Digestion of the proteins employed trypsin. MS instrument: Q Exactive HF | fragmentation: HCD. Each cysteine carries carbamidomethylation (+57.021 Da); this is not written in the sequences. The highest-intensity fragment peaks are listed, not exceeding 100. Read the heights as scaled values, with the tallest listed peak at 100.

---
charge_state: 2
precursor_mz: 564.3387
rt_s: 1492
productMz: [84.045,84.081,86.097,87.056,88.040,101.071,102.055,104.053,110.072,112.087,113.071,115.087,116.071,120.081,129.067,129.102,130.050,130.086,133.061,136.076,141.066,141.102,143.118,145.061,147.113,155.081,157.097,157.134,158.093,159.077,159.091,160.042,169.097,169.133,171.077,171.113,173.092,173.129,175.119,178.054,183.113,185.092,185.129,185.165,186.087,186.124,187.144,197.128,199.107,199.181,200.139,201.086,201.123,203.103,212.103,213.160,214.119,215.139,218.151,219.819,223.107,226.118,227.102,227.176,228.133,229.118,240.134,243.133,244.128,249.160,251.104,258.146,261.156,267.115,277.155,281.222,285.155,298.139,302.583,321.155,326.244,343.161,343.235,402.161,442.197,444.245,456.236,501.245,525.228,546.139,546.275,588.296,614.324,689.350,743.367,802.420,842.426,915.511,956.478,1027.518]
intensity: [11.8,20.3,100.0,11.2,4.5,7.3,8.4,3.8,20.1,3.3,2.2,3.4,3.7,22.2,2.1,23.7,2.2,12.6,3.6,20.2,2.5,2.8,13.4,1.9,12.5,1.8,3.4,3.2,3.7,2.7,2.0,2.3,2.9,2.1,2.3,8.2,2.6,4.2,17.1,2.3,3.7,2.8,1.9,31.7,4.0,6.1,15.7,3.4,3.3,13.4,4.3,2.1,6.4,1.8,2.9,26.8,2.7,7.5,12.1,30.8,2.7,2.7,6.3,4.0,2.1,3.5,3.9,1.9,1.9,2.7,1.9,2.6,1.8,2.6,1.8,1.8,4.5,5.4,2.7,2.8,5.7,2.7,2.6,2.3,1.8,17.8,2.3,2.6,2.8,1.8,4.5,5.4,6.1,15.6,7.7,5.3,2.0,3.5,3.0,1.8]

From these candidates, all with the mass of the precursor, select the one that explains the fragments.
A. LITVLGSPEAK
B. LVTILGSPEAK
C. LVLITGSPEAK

The answer is C. Matched b and y ions stand at 5 for A, 6 for B and 9 for C.

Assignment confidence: 0.99
Peak identities:
* 147.113 = y1
* 218.151 = y2
* 444.245 = y4
* 588.296 = y6
* 689.350 = y7
* 802.420 = y8
* 915.511 = y9
* 213.160 = b2
* 326.244 = b3
* 129.102 = y1-H2O
* 130.086 = y1-NH3
* 200.139 = y2-H2O
* 201.123 = y2-NH3
* 185.165 = a2
* 298.139 = internal PEA
* 343.161 = internal TGSP
* 84.045 = imm E-H2O
* 84.081 = imm K-NH3
* 86.097 = imm L/I
* 102.055 = imm E